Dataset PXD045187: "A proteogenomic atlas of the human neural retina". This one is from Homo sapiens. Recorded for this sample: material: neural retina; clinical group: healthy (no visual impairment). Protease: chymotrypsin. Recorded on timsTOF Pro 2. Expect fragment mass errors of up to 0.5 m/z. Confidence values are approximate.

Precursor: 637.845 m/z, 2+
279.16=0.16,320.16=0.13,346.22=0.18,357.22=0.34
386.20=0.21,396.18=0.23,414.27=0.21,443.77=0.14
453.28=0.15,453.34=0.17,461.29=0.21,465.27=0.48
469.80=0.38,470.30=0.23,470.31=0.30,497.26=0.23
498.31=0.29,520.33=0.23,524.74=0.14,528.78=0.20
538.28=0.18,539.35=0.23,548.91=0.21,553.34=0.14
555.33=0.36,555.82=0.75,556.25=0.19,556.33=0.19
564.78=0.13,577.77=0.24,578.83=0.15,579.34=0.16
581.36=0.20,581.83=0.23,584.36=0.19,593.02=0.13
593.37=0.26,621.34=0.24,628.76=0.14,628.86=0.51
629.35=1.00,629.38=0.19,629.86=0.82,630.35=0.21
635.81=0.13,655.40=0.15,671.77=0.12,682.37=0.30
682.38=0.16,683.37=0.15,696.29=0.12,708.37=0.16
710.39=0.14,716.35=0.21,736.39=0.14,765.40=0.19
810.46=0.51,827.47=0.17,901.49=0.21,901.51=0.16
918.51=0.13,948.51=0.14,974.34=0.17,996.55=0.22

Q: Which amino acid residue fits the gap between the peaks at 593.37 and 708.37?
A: The peaks are 115.00 apart, matching aspartate (D) with residue mass 115.03.

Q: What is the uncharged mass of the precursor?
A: 1273.675 Da, from (m/z − 1.00728) × 2.

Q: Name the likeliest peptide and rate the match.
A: {"REAPIDKKGNF": "99%"}

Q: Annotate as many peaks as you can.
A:
m/z 320.16: y3-NH3
m/z 357.22: b3
m/z 465.27: y4
m/z 469.80: b8²⁺
m/z 555.33: b10²⁺
m/z 593.37: y5
m/z 628.86: parent-H2O²⁺
m/z 682.37: b6
m/z 708.37: y6
m/z 810.46: b7
m/z 901.49: y8-NH3
m/z 918.51: y8